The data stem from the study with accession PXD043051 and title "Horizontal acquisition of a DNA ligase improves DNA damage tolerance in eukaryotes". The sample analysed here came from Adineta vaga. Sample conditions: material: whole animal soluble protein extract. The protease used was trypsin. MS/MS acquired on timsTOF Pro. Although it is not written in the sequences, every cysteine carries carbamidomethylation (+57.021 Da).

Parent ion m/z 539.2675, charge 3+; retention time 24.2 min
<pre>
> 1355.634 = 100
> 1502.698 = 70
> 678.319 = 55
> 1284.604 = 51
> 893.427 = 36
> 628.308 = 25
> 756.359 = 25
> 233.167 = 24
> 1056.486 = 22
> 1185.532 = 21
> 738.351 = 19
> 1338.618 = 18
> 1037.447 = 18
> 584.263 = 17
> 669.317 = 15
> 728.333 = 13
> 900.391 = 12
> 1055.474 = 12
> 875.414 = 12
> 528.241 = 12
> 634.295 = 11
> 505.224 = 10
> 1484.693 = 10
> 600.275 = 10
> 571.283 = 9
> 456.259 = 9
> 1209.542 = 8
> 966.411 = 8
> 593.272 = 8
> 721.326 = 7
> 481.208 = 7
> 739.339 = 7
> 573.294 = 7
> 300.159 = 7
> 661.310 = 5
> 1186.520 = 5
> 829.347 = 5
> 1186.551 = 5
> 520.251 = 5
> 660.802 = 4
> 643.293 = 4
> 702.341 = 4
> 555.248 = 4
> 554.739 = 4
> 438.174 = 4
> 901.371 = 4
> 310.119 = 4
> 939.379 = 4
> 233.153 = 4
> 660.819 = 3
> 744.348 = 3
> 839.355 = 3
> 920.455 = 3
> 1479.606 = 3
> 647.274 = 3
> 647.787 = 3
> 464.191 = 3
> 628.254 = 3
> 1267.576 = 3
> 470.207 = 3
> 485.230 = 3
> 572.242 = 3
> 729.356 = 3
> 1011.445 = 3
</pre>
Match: LFAVEYHQGDHATK
Confidence: almost certain, 99%
PTMs: none
Chemical formula: C73H106N20O22
Theoretical neutral mass: 1614.7791 Da
Precursor mass error: +1.0 ppm
Explained intensity: 71%
Measured neutral mass: 1614.781 Da
Annotation:
m/z 233.167: a2
m/z 438.174: internal HQGD
m/z 456.259: y4
m/z 571.283: y5
m/z 584.263: y10-H2O²⁺
m/z 593.272: y10²⁺
m/z 628.308: y6
m/z 634.295: y11-NH3²⁺
m/z 669.317: y12-H2O²⁺
m/z 678.319: y12²⁺
m/z 738.351: y7-H2O
m/z 739.339: y7-NH3
m/z 756.359: y7
m/z 875.414: y8-H2O
m/z 893.427: y8
m/z 1056.486: y9
m/z 1185.532: y10
m/z 1267.576: y11-NH3
m/z 1284.604: y11
m/z 1338.618: y12-NH3
m/z 1355.634: y12
m/z 1484.693: y13-H2O
m/z 1502.698: y13